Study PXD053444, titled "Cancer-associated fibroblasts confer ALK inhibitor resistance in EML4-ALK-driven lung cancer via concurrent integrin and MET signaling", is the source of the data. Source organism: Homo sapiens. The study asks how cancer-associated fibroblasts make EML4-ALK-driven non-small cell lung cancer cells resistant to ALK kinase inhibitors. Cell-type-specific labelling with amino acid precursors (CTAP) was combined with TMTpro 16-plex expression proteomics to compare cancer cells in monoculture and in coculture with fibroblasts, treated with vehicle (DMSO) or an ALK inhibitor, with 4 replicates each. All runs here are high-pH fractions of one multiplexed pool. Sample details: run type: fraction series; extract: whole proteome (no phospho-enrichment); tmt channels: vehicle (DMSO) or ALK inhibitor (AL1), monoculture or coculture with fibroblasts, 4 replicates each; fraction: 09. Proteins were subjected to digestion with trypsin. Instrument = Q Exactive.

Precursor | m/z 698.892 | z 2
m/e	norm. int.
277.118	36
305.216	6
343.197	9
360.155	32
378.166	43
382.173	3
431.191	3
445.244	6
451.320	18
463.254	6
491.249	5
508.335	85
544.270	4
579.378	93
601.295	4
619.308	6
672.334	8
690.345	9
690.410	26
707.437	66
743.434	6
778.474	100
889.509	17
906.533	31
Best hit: FETLQAQAGK[+304.2071]
Assignment confidence: 99%
Modified residues: a TMTpro tag on K10; Molecular formula: C56[13C]7H102N14[15N]2O19; Monoisotopic mass: 1395.7683 Da; Intensity explained: 83%; Cleavages seen: 7 of 9; From protein: Keratin, type II cytoskeletal 7 (KRT7, P08729); Position in protein: 287-296; Species: Homo sapiens; Measured neutral mass: 1395.769 Da
Identified fragments: y1 +K[+304.2071] = 451.320, y3 +AG = 579.378, y4 +Q = 707.437, y5 +A = 778.474, y6 +Q = 906.533, b2 +FE = 277.118, b3 +T = 378.166, b4 +L = 491.249, b5 +Q = 619.308, b6 +A = 690.345, y4-NH3 = 690.410, y6-NH3 = 889.509, b3-H2O = 360.155, b5-H2O = 601.295, b6-H2O = 672.334, a4 = 463.254, int. TLQ = 343.197, whole tag = 305.216